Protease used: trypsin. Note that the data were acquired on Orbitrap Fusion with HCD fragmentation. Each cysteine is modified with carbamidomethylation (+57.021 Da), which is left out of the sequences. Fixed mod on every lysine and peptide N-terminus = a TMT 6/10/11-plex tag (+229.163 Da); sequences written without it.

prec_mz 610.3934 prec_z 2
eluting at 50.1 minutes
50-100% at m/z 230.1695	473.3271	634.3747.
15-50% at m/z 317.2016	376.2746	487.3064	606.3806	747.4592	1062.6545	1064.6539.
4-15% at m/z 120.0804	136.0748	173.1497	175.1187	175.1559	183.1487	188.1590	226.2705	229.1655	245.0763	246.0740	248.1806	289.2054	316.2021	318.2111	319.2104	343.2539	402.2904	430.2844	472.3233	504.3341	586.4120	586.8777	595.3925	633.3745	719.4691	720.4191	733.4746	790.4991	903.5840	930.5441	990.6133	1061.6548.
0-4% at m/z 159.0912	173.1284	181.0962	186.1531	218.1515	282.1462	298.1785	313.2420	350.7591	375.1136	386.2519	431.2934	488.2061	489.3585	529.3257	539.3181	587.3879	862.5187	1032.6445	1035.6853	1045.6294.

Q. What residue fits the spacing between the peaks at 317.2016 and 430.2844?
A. Between the peaks lies a gap of 113.0828, matching leucine or isoleucine (L/I), for which the residue mass is 113.0841.

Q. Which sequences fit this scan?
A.
* SLGFLPK | near certain

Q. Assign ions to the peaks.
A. 376.27 (y(1)); 473.33 (y(2)); 586.41 (y(3)); 733.47 (y(4)); 790.50 (y(5)); 903.58 (y(6)); 317.20 (b(1)); 430.28 (b(2)); 487.31 (b(3)); 634.37 (b(4)); 747.46 (b(5)); 289.21 (a(1)); 402.29 (a(2)); 606.38 (a(4)); 120.08 (Imm-F); 230.17 (whole tag)

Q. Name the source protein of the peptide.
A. General transcription factor 3C polypeptide 1 (GTF3C1, Q12789), residues 790 to 796 (shared; other genes: 1).

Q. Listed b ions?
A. b1, b2, b3, b4 and b5.

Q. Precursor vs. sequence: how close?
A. Computed m/z 610.3944, giving -1.6 ppm error.